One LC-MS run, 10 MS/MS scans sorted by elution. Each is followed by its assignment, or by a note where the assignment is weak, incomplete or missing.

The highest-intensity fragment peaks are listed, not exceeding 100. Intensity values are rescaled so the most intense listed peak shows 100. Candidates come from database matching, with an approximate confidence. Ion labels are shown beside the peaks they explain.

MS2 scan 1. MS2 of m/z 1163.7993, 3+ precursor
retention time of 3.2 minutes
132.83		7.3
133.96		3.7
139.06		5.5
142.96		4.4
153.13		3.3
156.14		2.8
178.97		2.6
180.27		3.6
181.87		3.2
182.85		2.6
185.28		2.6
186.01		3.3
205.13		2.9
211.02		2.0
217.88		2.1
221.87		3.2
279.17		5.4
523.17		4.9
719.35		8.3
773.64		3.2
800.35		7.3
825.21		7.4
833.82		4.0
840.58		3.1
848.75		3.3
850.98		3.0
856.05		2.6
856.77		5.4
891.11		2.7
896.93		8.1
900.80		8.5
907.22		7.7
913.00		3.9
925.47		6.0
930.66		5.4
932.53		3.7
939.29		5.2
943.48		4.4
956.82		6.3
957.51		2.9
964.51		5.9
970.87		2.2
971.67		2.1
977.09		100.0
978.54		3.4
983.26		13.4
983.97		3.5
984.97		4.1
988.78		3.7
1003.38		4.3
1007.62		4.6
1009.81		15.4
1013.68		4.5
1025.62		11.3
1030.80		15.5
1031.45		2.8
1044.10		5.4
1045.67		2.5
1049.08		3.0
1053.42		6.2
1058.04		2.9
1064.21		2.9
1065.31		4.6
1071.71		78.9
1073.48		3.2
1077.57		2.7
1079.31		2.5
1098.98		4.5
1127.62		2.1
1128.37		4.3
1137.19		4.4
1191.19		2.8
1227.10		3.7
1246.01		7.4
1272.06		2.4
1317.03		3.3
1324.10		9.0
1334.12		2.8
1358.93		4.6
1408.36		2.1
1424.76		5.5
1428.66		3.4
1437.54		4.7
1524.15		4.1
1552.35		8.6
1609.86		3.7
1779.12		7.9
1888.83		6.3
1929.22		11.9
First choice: unidentified

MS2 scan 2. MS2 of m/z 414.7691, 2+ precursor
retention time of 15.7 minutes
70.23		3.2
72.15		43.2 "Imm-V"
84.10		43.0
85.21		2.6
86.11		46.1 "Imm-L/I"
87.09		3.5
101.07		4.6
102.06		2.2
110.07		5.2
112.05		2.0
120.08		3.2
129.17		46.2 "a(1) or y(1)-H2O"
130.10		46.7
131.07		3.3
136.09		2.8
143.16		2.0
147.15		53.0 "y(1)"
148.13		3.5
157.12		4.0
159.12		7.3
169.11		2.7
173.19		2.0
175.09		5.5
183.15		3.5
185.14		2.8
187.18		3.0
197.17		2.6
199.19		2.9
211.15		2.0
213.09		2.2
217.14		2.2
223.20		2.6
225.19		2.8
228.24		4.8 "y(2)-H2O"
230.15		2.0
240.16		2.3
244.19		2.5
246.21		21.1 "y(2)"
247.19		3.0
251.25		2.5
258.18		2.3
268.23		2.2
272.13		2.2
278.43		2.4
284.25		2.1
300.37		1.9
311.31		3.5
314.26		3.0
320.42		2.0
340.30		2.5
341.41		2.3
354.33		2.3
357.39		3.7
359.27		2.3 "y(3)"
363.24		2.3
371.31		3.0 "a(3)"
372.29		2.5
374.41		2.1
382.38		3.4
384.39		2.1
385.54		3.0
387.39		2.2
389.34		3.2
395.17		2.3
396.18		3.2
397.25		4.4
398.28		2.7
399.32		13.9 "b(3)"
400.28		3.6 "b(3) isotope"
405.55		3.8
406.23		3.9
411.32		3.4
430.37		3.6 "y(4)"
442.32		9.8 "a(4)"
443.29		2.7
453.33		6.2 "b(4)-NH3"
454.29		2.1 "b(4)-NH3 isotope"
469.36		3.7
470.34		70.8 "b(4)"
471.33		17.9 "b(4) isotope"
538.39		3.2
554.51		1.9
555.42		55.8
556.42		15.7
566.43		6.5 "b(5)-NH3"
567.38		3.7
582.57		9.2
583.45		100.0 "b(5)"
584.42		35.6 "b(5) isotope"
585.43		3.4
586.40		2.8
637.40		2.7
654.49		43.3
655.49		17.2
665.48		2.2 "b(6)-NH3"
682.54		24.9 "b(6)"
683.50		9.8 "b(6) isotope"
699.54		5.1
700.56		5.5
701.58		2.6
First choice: RIEAIVK
Match probability: 60%
Lower-ranked matches: none in contention

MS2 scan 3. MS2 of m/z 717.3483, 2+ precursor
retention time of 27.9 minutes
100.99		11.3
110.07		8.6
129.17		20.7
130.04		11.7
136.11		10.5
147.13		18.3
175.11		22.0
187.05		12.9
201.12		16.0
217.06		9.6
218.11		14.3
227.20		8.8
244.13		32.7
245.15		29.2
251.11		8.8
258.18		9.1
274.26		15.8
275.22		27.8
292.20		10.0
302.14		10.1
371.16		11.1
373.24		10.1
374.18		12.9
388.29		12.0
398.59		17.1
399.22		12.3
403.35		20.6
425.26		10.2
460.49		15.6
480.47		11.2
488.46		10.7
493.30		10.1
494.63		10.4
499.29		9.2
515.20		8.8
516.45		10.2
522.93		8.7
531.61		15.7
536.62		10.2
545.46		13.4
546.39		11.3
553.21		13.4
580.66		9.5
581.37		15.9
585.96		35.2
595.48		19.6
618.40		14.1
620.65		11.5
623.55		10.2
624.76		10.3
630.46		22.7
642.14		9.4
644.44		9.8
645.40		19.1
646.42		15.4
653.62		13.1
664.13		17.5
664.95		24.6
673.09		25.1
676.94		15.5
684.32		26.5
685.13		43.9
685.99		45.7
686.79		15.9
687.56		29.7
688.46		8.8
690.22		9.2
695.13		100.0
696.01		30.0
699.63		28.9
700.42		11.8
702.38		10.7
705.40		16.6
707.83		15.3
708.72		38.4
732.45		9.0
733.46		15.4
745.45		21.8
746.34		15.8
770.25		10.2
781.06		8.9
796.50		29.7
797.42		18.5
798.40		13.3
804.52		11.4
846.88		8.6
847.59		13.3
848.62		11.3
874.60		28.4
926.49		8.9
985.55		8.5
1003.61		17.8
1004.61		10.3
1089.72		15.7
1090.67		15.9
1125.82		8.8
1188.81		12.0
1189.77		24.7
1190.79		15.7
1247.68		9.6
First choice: none found

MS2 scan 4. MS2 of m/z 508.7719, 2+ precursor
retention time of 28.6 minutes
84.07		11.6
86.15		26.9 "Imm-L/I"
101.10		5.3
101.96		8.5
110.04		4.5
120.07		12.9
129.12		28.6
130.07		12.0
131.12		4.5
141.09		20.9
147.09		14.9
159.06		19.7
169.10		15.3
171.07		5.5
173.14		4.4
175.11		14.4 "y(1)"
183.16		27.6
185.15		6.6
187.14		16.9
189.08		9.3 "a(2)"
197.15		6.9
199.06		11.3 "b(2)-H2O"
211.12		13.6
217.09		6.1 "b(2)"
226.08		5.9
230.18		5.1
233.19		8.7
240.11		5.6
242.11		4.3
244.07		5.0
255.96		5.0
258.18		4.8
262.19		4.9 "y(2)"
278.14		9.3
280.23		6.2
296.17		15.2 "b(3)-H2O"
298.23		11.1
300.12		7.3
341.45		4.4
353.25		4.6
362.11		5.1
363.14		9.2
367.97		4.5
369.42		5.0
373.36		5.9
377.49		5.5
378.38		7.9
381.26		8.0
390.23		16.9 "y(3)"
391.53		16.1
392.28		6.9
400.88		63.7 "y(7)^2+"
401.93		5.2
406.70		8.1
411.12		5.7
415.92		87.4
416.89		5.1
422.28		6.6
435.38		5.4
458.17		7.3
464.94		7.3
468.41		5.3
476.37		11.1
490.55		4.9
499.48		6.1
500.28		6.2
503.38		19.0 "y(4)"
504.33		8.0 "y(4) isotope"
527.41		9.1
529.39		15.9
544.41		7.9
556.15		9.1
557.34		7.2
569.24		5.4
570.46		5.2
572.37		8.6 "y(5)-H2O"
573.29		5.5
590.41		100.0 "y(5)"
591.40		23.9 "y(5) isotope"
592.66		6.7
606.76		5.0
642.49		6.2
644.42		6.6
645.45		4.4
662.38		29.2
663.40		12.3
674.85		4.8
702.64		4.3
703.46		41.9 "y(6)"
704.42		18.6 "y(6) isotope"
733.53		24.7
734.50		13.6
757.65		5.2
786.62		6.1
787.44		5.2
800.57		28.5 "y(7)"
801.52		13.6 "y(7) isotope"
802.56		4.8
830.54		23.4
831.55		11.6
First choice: ESPLSLQSR
Match probability: 98%
Lower-ranked matches: none in contention

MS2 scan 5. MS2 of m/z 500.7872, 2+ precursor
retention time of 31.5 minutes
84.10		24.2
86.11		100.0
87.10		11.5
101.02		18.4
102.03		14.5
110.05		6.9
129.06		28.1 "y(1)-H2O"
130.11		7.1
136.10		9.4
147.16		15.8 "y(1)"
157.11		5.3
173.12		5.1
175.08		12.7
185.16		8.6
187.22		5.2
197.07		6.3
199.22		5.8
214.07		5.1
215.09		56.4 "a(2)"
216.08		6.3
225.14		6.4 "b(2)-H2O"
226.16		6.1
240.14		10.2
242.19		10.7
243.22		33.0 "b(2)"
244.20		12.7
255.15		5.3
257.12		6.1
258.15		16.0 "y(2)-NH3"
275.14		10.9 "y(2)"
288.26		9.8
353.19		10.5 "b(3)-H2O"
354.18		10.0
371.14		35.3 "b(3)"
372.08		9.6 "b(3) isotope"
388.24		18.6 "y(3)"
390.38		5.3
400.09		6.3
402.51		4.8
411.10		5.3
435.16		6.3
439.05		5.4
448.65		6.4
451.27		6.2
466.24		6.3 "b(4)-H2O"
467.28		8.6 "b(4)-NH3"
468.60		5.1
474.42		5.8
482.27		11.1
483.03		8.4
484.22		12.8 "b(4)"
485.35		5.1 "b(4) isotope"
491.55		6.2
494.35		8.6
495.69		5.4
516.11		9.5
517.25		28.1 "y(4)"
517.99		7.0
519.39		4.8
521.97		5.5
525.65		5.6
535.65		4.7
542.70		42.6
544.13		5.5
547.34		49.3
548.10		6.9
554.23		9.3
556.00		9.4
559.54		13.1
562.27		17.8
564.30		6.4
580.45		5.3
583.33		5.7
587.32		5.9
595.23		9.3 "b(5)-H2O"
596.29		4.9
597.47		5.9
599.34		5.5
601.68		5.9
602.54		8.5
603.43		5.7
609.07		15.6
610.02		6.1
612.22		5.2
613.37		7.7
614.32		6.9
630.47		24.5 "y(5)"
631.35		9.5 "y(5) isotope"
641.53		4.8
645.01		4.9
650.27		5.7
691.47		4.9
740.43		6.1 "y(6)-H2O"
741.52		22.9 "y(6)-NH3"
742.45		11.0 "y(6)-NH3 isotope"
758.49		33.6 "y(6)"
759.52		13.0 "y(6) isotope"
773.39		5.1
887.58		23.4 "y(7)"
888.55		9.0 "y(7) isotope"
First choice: LEQIELQK
Match probability: 99%
Lower-ranked matches: none in contention

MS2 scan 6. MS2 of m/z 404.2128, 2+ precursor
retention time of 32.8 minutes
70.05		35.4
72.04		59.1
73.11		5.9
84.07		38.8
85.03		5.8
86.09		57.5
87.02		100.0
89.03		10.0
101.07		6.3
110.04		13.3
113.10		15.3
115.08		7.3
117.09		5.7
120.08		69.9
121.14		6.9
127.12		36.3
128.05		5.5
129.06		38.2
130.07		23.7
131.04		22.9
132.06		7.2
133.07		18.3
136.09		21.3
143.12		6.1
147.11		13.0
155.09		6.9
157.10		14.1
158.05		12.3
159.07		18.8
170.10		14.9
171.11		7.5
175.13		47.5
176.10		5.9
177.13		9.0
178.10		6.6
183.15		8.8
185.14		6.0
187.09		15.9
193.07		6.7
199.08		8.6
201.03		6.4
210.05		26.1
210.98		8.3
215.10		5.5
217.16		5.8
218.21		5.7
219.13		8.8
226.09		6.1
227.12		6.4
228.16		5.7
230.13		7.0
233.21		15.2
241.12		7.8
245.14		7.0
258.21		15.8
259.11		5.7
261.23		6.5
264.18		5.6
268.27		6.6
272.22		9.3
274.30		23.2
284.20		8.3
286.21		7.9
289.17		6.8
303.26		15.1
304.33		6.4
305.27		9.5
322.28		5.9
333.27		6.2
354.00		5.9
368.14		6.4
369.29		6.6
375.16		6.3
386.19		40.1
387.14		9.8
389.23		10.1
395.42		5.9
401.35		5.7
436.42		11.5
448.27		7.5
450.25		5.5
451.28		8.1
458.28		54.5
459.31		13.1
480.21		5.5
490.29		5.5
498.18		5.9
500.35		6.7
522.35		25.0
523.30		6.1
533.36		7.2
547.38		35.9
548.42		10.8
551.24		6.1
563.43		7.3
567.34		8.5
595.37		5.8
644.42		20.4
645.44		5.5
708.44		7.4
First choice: not identified

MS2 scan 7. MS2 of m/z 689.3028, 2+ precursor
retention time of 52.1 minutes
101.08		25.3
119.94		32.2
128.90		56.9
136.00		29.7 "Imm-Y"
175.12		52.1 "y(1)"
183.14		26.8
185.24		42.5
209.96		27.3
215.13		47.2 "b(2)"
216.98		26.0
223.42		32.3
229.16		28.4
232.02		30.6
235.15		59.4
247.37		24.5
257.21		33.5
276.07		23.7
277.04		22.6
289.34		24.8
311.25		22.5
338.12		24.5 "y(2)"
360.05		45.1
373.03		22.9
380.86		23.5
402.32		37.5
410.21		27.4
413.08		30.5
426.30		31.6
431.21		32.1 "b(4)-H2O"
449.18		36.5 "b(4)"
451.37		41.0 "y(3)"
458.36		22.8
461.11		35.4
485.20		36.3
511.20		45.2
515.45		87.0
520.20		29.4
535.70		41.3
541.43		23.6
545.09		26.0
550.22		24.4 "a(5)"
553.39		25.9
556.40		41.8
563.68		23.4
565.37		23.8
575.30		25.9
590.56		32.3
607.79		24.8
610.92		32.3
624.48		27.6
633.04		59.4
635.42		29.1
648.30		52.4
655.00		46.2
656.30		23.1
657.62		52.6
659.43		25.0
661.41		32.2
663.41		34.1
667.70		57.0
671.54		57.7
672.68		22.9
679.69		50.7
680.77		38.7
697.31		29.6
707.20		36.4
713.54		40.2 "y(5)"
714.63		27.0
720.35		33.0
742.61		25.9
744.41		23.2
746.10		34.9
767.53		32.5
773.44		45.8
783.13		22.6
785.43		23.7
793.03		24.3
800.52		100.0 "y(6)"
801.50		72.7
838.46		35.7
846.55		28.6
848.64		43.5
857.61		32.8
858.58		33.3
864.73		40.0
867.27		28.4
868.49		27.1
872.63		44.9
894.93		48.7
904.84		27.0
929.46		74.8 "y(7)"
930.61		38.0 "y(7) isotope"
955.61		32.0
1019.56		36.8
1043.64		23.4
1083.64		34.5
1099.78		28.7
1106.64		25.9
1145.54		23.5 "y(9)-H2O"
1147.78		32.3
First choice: VDSM[Oxidation]ESFDLYR
Match probability: 85%
Lower-ranked matches: none in contention

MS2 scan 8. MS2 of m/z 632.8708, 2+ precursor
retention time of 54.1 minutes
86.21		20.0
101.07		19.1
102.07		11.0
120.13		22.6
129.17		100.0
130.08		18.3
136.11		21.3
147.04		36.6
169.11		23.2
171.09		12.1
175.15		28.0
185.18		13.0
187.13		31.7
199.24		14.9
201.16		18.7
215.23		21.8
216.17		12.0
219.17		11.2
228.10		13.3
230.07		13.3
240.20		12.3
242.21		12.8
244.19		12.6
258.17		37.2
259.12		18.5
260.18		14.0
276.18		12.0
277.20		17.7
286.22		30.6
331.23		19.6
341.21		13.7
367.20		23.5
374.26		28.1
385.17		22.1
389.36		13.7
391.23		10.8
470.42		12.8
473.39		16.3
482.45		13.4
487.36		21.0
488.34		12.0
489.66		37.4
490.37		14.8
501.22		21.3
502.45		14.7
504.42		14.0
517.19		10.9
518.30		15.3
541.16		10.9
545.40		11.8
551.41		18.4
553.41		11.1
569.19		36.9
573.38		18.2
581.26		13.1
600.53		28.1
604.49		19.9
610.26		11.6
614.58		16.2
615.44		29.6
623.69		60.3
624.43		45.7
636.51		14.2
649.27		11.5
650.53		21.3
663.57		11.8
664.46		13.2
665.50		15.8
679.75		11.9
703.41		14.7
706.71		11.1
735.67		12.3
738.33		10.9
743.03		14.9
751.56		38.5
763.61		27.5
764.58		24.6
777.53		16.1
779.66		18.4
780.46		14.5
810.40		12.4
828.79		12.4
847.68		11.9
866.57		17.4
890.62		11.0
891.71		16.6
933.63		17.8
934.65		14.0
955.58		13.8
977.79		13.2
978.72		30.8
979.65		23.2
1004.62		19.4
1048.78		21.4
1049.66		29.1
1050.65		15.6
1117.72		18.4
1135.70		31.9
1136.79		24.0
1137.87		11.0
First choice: not identified

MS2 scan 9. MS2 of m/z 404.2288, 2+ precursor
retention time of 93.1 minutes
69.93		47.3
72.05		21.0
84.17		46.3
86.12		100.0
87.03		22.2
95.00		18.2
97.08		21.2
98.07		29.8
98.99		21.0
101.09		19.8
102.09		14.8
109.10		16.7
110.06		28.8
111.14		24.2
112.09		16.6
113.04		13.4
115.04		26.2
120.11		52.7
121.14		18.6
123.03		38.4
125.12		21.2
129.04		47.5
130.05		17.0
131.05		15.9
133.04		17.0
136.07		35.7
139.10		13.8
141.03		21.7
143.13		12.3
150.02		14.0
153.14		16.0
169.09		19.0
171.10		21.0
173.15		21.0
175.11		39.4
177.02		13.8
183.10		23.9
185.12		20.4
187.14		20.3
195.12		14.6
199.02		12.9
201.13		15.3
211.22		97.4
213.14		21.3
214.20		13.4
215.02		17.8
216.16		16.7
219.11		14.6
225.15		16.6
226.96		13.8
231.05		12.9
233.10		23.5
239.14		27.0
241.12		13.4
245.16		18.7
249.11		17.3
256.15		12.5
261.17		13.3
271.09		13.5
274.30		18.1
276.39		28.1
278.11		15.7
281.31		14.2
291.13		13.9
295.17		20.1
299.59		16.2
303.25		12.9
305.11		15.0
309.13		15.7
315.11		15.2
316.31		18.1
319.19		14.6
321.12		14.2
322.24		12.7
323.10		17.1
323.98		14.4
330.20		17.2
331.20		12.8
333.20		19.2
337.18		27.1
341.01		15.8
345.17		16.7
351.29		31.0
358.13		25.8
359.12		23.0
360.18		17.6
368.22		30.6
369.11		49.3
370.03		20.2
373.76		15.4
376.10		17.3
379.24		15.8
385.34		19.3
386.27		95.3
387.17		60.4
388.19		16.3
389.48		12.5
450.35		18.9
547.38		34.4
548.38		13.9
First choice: unknown

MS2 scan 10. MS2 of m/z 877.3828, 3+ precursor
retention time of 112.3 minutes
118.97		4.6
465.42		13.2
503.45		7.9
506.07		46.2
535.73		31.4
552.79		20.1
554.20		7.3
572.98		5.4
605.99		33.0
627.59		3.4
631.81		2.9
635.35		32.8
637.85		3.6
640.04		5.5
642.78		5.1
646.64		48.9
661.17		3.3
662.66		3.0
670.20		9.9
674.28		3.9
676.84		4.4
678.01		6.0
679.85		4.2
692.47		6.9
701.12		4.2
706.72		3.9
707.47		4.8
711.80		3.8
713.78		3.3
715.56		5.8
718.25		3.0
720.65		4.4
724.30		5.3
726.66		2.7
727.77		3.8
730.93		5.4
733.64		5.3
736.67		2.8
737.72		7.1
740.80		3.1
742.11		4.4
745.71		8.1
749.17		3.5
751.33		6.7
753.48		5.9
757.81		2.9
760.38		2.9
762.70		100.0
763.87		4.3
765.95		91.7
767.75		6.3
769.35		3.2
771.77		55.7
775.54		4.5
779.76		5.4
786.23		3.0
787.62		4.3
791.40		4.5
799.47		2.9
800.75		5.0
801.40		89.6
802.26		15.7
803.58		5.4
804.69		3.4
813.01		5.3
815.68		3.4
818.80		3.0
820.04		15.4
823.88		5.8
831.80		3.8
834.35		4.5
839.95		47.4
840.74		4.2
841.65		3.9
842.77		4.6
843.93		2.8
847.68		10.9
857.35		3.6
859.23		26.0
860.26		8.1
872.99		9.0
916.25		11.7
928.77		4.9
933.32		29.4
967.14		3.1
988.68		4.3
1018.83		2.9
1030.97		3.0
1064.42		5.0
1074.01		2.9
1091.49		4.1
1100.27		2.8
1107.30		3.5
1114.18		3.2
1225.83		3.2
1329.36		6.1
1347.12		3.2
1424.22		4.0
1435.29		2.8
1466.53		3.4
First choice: no reliable match

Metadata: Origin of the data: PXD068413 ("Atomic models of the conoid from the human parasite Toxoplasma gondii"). Species of origin: Toxoplasma gondii. Protease used: trypsin. These spectra were measured on Orbitrap Eclipse. Fragment tolerance: 0.5 m/z.